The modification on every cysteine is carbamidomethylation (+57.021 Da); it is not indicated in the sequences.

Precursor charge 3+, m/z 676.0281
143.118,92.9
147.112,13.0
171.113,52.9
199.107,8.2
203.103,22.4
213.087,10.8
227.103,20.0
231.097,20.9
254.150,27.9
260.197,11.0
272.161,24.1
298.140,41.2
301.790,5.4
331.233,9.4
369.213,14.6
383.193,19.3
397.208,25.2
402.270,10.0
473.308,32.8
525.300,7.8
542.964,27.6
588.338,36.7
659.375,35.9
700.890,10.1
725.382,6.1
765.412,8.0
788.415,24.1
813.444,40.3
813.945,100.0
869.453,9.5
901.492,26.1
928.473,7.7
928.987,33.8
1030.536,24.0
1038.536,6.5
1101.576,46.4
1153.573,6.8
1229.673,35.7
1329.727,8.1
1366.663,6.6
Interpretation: AVTEPEAVKAELEAN[Deamidated]AAAIK 0.99
Formula: C88H148N22O32
Matched intensity: 76%
Backbone bonds with an ion: 15 of 19
Observed mass: 2025.062 Da
Labelled peaks:
143.118,a2
147.112,y1
171.113,b2
199.107,int(EP-28)
203.103,int(TE-28)
213.087,int(TE-18)
227.103,int(EP)
231.097,int(TE)
254.150,b3-18
260.197,y2
272.161,b3
298.140,int(PEA)
331.233,y3
383.193,b4-18
397.208,int(PEAV)
402.270,y4
473.308,y5
525.300,int(PEAVK)
588.338,y6
659.375,y7
788.415,y8
813.444,y16(2+)
869.453,y17-17(2+)
901.492,y9
928.473,y18(2+)
1030.536,y10
1101.576,y11
1229.673,y12

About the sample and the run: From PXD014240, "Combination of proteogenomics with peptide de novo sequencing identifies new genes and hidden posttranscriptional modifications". Biological source: Sordaria macrospora. Sample conditions: strain: R19027 (wild type); genotype: wild type; genome: PRJNA391581; material: mycelium; time: 7 days; medium: BMM liquid medium; method: trypsin digestion, pH 8. enzyme=trypsin.